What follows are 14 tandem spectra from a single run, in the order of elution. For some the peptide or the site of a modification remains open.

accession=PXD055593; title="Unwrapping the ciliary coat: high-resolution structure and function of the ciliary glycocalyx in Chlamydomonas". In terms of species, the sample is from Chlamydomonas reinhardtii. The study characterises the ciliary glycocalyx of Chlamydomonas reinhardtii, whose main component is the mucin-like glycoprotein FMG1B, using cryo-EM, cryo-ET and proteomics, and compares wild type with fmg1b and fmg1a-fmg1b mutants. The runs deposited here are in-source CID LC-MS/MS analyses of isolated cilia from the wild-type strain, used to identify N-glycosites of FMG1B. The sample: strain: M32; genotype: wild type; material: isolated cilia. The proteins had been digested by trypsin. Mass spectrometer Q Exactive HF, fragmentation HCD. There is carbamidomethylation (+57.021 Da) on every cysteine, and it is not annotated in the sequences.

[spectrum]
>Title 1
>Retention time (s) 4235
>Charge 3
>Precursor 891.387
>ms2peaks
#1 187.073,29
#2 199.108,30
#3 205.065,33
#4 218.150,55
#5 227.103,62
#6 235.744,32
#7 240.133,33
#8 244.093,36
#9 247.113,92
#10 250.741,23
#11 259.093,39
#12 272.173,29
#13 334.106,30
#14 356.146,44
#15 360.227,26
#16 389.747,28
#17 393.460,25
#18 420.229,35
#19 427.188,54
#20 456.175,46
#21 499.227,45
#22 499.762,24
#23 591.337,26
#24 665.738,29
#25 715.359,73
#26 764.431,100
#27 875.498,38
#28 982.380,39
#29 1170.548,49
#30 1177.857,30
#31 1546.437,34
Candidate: VM(ox)GEGVEEEPEYHPDQDPEEAAAK
Match probability: 60%
What each peak is: 247.113 (b2+), 715.359 (y7+), 218.150 (y2+), 427.188 (PEEA internal), 1170.548 (y11+), 456.175 (PDQD internal), 356.146 (EEP internal), 244.093 (GEG internal), 334.106 (M(ox)GE internal), 360.227 (y4+)

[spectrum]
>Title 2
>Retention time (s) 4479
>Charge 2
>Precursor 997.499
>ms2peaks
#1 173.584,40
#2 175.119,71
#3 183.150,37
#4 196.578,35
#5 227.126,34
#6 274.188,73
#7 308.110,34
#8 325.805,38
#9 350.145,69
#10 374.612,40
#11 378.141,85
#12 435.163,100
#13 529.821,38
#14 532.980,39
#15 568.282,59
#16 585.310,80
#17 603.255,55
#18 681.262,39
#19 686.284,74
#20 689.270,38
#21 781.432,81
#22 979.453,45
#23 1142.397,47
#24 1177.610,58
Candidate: (pyro)-QEHGPATIGGPGQPVPQGQR
Match probability: 90%
Formula: C85H132N28O28
Source protein: 1,3-beta-glucan synthase (CHLRE_13g574900v5, A0A2K3CZX6)
What each peak is: 435.163 (b4+), 378.141 (b3+), 781.432 (y7+), 585.310 (y5+), 686.284 (b7-H2O+), 175.119 (y1+), 350.145 (a3+), 568.282 (y5-NH3+), 1177.610 (y12+), 603.255 (b6+)

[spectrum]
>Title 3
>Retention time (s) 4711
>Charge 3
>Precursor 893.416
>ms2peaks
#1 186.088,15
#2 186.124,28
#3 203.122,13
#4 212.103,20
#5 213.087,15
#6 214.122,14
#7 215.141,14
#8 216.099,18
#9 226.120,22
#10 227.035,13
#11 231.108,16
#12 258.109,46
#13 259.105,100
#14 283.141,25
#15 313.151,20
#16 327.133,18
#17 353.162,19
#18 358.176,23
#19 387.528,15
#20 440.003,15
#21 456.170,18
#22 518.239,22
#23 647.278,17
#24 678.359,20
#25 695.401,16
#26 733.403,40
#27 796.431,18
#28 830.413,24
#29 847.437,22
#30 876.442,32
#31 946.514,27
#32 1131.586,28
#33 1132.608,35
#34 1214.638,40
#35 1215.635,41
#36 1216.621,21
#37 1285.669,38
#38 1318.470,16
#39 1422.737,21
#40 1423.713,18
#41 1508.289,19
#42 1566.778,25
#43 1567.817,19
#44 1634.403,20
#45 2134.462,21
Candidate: SGNVSTSSEQAGSHAM(ox)GQVNPNAYLR
Match probability: 60%
What each peak is: 259.105 (b3+), 1215.635 (y11-CH4SO+ iso1), 1214.638 (y11-CH4SO+), 733.403 (y6+), 1285.669 (y12-CH4SO+), 1131.586 (y10+), 946.514 (y8+), 1566.778 (y15-CH4SO+), 283.141 (PNA internal), 830.413 (y7-NH3+), 358.176 (b4+), 847.437 (y7+), 1422.737 (y13-CH4SO+), 216.099 (AGS internal), 231.108 (a3+)

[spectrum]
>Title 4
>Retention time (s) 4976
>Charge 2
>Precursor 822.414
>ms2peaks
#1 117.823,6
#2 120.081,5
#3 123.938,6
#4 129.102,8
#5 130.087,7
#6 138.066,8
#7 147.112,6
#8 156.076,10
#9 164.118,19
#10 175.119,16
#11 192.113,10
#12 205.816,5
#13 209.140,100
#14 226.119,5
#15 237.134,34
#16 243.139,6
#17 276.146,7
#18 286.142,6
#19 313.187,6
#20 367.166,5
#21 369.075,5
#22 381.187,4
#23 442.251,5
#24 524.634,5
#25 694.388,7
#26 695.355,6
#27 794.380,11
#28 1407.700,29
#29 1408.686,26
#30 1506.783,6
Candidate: HVSGPASELATQGFSR
Match probability: 90%
Formula: C70H110N22O24
Source protein: Uncharacterized protein (CHLRE_12g511750v5, A8IKV8)
What each peak is: 209.140 (a2+), 237.134 (b2+), 1407.700 (y14+), 175.119 (y1+), 695.355 (y6+), 1506.783 (y15+), 120.081 (imm(F)), 226.119 (GPA internal), 381.187 (b4+)

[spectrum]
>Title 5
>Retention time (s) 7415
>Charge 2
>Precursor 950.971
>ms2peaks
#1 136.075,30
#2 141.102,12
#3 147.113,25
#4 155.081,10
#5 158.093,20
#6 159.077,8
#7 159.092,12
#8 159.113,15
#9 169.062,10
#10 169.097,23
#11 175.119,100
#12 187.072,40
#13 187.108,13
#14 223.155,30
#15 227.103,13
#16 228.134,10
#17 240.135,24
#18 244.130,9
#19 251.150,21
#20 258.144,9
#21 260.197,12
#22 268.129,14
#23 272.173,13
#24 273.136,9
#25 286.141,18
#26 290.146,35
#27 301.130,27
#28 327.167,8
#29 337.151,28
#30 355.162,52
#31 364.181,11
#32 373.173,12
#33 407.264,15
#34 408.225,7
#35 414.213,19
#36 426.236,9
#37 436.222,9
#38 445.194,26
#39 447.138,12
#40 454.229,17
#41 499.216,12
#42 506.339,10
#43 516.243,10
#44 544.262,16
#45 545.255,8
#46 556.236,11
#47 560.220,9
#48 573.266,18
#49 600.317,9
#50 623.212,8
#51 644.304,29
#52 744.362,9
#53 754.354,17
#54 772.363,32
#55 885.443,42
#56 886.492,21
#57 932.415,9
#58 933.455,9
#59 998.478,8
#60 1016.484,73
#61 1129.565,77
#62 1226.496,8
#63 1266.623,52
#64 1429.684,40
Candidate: EGVSVYHLMLQAGPEDR
Match probability: 99%
Formula: C82H129N23O27S
Source protein: Flagellar associated protein (CHLRE_14g614850v5, A0A2K3CXH6)
What each peak is: 175.119 (y1+), 1129.565 (b10+), 1016.484 (b9+), 355.162 (b4-H2O+), 1266.623 (y11+), 885.443 (b8+), 1429.684 (y12+), 187.072 (b2+), 290.146 (y2+), 772.363 (b7+), 136.075 (imm(Y)), 223.155 (HL-CO internal), 644.304 (y6+), 301.130 (YH internal), 169.097 (VS-H2O internal), 251.150 (HL internal), 158.093 (y1-NH3+), 414.213 (YHL internal), 286.141 (b3+), 573.266 (y5+), 754.354 (b7-H2O+), 454.229 (b5-H2O+), 159.113 (VS-CO internal), 268.129 (b3-H2O+), 187.108 (VS internal), 227.103 (PE internal), 373.173 (b4+), 499.216 (y4-NH3+), 556.236 (y5-NH3+), 169.062 (b2-H2O+), 516.243 (y4+), 155.081 (GP internal), 258.144 (a3+), 244.130 (GVS internal), 273.136 (YH-CO internal), 998.478 (b9-H2O+), 545.255 (YHLM internal), 159.077 (a2+)

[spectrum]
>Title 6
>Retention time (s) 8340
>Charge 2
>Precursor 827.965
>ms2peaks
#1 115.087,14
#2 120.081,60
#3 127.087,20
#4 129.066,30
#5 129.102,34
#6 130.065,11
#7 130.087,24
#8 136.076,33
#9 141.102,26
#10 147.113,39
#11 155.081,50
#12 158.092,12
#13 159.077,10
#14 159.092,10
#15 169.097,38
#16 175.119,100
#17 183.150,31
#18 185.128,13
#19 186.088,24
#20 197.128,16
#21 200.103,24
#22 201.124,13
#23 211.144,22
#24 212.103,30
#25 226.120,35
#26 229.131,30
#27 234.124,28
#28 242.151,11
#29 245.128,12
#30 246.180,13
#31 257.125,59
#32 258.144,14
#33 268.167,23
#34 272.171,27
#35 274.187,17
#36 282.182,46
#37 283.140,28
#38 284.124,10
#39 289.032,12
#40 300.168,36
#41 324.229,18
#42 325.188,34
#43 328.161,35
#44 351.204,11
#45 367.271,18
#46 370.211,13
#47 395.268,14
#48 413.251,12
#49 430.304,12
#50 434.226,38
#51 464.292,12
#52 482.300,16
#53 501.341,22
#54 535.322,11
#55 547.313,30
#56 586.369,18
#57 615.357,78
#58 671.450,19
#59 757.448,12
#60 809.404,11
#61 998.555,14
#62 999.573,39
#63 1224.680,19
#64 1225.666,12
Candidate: AGAGALGGTGAAEGLAALVK
Match probability: 99%
Formula: C71H123N21O24
Source protein: Flagellar associated protein (CHLRE_03g144887v5, A0A2K3DV63)
What each peak is: 257.125 (b4+), 999.573 (y11+), 147.113 (y1+), 300.168 (a5+), 328.161 (b5+), 129.102 (y1-H2O+), 229.131 (a4+), 129.066 (b2+), 200.103 (b3+), 130.087 (y1-NH3+), 501.341 (y5+), 671.450 (y7+), 246.180 (y2+), 430.304 (y4+)

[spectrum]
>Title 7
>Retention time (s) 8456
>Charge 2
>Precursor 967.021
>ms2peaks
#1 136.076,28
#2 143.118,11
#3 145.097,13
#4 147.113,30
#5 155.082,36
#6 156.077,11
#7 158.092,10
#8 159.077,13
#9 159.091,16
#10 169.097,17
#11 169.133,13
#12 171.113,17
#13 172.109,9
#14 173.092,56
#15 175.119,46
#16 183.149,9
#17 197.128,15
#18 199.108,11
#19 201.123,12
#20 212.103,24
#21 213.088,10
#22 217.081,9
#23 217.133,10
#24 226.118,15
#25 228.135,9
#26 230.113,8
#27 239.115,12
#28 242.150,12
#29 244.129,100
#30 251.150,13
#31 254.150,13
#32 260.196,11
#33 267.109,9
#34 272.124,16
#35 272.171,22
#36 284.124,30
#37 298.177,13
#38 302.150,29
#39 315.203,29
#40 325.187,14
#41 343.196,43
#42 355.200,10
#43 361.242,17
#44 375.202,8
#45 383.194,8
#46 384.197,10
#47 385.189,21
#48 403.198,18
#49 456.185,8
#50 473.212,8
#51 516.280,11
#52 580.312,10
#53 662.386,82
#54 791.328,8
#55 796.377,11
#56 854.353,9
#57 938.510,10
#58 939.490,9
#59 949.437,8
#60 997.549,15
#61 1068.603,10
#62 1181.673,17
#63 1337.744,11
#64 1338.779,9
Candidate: TAAVVLDSATGEGVPGFTLK
Match probability: 90%
Formula: C86H141N21O29
Source protein: EF-hand domain-containing protein (CHLRE_16g652400v5, A0A2K3CSY2)
What each peak is: 244.129 (b3+), 662.386 (y6+), 173.092 (b2+), 343.196 (b4+), 155.082 (b2-H2O+), 147.113 (y1+), 315.203 (a4+), 302.150 (PGF internal), 212.103 (ATG-H2O internal), 403.198 (PGFT internal), 361.242 (y3+), 226.118 (b3-H2O+), 325.187 (b4-H2O+), 145.097 (a2+), 254.150 (GVP internal), 242.150 (AAV internal), 260.196 (y2+), 516.280 (PGFTL internal), 230.113 (ATG internal), 383.194 (EGVP internal)

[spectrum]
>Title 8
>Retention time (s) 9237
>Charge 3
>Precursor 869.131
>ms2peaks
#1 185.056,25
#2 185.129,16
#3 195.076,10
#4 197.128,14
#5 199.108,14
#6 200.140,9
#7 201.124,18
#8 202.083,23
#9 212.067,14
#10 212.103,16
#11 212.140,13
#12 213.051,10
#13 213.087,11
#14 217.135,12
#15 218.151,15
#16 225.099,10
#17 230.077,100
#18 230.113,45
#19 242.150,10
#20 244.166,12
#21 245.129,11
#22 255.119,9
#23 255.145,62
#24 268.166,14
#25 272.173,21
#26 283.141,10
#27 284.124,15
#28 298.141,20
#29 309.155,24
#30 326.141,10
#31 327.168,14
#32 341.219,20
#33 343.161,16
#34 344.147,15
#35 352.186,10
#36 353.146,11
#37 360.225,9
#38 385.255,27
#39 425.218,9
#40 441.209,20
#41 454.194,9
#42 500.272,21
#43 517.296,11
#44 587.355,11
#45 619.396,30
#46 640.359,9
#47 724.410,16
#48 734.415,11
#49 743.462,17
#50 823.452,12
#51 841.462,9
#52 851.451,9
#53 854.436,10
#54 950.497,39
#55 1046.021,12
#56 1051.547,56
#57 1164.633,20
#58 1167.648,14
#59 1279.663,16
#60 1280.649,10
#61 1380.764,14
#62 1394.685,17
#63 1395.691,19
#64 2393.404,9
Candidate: TVPTQNPDASTIAAATQTLHNLAAAK
Match probability: 90%
Formula: C111H185N33O39
Source protein: Flagellar associated protein (fap144, A8JG37)
What each peak is: 201.124 (b2+), 724.410 (y7+), 218.151 (y2+), 1380.764 (y14+), 1167.648 (y11+), 587.355 (y6+), 360.225 (y4+), 841.462 (y17++), 200.140 (y2-H2O+)

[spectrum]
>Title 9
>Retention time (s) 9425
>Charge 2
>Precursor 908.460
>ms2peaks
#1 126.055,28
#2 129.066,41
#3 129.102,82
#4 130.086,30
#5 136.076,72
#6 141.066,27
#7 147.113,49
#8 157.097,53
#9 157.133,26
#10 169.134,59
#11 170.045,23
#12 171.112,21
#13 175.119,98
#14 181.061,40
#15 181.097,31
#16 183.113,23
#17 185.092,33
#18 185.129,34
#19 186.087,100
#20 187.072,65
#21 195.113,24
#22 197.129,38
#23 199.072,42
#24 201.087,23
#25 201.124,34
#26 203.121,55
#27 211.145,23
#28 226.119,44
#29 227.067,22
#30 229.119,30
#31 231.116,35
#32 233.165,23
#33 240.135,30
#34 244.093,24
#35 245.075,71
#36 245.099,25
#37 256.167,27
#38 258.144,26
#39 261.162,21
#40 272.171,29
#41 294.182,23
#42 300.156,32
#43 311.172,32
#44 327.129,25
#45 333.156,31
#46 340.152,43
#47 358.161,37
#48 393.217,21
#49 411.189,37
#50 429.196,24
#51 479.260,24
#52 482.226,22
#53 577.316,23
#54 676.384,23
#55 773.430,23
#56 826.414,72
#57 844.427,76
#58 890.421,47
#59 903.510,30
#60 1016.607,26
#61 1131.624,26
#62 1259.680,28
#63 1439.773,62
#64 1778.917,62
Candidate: SPQPM(ox)QDINLVASLMR
Match probability: 90%
Formula: C76H130N22O25S2
What each peak is: 175.119 (y1+), 1439.773 (y13-CH4SO+), 157.097 (a2+), 185.092 (b2+), 903.510 (y8+), 1259.680 (y11+), 1131.624 (y10+), 676.384 (y6+), 577.316 (y5+)

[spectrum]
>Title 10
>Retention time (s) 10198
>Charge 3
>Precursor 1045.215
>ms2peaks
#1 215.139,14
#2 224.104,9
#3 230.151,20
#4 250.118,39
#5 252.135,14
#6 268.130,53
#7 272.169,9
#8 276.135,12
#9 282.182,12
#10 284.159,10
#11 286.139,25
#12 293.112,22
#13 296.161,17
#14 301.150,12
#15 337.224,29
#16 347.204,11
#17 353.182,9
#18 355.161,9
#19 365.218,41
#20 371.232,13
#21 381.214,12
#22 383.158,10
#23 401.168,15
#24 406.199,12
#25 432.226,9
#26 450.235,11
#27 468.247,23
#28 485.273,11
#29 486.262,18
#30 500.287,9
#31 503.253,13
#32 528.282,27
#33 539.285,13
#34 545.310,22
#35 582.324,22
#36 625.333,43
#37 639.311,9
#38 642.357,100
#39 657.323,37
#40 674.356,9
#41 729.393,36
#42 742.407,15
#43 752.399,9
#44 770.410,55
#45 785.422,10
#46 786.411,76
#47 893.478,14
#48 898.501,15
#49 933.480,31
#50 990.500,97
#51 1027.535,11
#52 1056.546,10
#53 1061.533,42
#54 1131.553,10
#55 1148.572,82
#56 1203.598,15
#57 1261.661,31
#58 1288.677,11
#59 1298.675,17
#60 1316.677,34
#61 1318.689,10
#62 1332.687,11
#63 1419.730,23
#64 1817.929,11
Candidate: ESTTKPGPIYELPSTLSAISAGFGSPPTTAR
Match probability: 90%
Formula: C139H221N35O47
Source protein: Uncharacterized protein (CHLRE_12g538050v5, A0A2K3D5A7)
What each peak is: 642.357 (y6+), 990.500 (y10+), 1148.572 (y12+), 786.411 (y8+), 268.130 (PST-H2O internal), 625.333 (y6-NH3+), 1061.533 (y11+), 365.218 (PGPI internal), 657.323 (PGPIYE internal), 729.393 (y7+), 1316.677 (b12+), 933.480 (y9+), 1261.661 (y13+), 528.282 (y5-NH3+), 286.139 (PST internal), 1419.730 (y15+), 468.247 (PPTTA internal), 293.112 (YE internal), 545.310 (y5+), 230.151 (TK internal), 296.161 (PPT internal), 1298.675 (b12-H2O+), 1203.598 (b11+), 401.168 (b4-H2O+), 252.135 (PGP internal), 893.478 (b9-H2O+), 215.139 (TL internal), 503.253 (PIYE internal), 406.199 (IYE internal), 276.135 (AGF internal), 1332.687 (y14+), 347.204 (y3+), 1817.929 (y19+), 1288.677 (a12+), 1056.546 (b10-H2O+), 1131.553 (y12-NH3+)

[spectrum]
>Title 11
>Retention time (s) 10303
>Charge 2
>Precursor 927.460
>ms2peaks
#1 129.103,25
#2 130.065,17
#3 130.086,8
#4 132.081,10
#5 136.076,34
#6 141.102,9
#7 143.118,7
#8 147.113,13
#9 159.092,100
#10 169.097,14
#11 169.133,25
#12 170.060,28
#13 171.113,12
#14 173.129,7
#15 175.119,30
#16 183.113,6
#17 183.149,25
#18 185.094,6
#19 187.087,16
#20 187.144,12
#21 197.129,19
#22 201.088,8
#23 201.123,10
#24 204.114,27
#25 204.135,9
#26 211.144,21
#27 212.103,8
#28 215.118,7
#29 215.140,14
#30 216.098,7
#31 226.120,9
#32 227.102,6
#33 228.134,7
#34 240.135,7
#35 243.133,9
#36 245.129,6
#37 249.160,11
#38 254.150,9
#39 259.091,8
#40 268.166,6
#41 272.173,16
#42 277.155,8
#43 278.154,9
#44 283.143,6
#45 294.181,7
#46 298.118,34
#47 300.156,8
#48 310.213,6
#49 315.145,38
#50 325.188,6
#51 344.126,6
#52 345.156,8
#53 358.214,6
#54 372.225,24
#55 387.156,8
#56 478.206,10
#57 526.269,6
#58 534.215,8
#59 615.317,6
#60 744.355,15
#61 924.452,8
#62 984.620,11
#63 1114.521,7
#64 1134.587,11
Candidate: WQYLEPIFGAEEIMK
Match probability: 90%
Formula: C88H128N18O24S
Source protein: Dynein axonemal heavy chain 7 (CHLRE_02g141606v5, A0A2K3E486)
What each peak is: 159.092 (imm(W)), 315.145 (b2+), 298.118 (b2-NH3+), 136.076 (imm(Y)), 129.103 (y1-H2O+), 147.113 (y1+), 1134.587 (y10+), 478.206 (b3+), 278.154 (y2+), 924.452 (y8+), 130.086 (y1-NH3+), 358.214 (PIF internal), 615.317 (PIFGAE internal)

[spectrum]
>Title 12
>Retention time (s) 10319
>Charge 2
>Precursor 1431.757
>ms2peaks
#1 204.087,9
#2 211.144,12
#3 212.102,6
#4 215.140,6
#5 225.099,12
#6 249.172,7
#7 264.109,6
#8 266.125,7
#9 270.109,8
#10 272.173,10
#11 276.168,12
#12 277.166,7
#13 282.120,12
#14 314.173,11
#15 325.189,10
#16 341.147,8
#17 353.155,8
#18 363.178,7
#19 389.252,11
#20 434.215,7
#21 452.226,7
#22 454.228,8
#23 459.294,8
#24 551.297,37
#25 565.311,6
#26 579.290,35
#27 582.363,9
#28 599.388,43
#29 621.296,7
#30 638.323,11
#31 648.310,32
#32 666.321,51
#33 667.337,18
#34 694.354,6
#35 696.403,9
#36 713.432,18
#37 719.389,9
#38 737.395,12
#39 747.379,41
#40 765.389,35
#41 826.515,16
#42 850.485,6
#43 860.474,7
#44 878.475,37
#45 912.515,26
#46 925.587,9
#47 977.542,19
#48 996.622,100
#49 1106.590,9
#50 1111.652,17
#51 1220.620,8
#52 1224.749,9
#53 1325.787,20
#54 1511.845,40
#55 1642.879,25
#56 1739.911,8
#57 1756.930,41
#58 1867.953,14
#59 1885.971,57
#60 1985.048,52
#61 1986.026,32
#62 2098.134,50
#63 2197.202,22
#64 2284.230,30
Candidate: AIEAGHSVLVENMGETIDAVLNPIITR
Match probability: 99%
Formula: C124H208N34O41S
What each peak is: 996.622 (y9+), 1885.971 (y17+), 1985.048 (y18+), 666.321 (b7+), 2098.134 (y19+), 599.388 (y5+), 1756.930 (y16+), 747.379 (b8-H2O+), 1511.845 (y14+), 551.297 (a6+), 878.475 (b9+), 765.389 (b8+), 579.290 (b6+), 648.310 (b7-H2O+), 2284.230 (y21+), 1642.879 (y15+), 2197.202 (y20+), 1325.787 (y12+), 977.542 (b10+), 713.432 (y6+), 667.337 (b13-H2O++), 1111.652 (y10+), 826.515 (y7+), 1867.953 (y17-H2O+), 737.395 (a8+), 276.168 (y2+), 282.120 (GHS internal), 225.099 (HS internal), 211.144 (PI internal), 314.173 (b3+), 638.323 (a7+), 389.252 (y3+), 325.189 (LNP internal), 582.363 (y5-NH3+), 696.403 (y6-NH3+), 1106.590 (b11+), 925.587 (y8+), 353.155 (AGHS internal), 1739.911 (y16-NH3+), 1220.620 (b12+), 266.125 (AGH internal), 860.474 (b9-H2O+), 215.140 (TI internal), 212.102 (NP internal), 264.109 (GHS-H2O internal), 850.485 (a9+)

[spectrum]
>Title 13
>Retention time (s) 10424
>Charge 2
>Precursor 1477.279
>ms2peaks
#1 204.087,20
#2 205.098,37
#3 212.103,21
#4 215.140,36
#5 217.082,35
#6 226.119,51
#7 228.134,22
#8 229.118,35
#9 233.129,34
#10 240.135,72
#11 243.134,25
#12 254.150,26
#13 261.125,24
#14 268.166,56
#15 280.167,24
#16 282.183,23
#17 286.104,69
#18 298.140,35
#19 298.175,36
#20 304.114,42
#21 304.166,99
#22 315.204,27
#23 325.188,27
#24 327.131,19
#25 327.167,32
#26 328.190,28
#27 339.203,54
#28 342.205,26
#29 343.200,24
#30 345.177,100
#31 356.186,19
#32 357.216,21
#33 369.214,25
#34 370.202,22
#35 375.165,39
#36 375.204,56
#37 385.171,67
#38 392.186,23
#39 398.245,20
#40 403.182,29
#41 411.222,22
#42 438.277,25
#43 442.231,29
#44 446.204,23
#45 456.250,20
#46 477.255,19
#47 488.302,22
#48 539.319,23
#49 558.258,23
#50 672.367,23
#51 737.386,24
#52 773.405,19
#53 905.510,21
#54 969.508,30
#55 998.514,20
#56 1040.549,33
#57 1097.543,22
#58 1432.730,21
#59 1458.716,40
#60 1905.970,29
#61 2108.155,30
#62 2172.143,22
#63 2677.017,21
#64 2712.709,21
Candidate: GFVALETPAVAVLNVEGM(ox)VAANLLM(ox)YTK
Match probability: 90%
Formula: C133H217N31O40S2
What each peak is: 304.166 (b3+), 375.204 (b4+), 205.098 (b2+), 1040.549 (y9+), 969.508 (y8+), 558.258 (y4+), 411.222 (y3+), 905.510 (y8-CH4SO+)

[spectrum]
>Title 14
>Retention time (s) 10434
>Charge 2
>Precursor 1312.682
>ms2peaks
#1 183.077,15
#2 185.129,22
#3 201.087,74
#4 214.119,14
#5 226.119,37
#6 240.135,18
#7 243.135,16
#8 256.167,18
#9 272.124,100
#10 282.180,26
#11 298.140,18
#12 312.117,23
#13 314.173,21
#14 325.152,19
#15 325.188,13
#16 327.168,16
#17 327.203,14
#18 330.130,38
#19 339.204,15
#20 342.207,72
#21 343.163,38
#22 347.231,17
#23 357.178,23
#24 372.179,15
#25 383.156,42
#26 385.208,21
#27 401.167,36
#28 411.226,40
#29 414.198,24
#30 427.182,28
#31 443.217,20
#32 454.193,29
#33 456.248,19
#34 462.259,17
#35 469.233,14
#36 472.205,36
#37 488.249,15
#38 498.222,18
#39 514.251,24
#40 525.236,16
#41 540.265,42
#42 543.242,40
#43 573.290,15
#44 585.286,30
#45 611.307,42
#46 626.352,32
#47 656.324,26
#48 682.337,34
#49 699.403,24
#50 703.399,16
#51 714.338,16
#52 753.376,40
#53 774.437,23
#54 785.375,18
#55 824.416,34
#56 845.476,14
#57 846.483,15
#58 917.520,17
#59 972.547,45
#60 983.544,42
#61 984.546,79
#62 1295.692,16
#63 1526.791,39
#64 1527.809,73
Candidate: AEAEAALEEAIPALEEAAAALQDLSK
Match probability: 99%
Formula: C113H186N28O43
What each peak is: 272.124 (b3+), 201.087 (b2+), 540.265 (PALEE internal), 611.307 (PALEEA internal), 383.156 (b4-H2O+), 543.242 (b6+), 411.226 (EAIP internal), 1526.791 (y15+), 330.130 (EAE internal), 343.163 (AEAA internal), 472.205 (b5+), 401.167 (b4+), 454.193 (b5-H2O+), 656.324 (b7+), 282.180 (AIP internal), 312.117 (EAE-H2O internal), 357.178 (LQD internal), 774.437 (y7+), 385.208 (EAAL internal), 314.173 (ALE internal), 443.217 (ALEE internal), 785.375 (b8+), 256.167 (AAL internal), 347.231 (y3+), 462.259 (y4+), 525.236 (b6-H2O+), 703.399 (y6+), 183.077 (b2-H2O+), 372.179 (LEE internal), 573.290 (y5-NH3+), 214.119 (AAA internal), 845.476 (y8+), 327.203 (AAAL internal)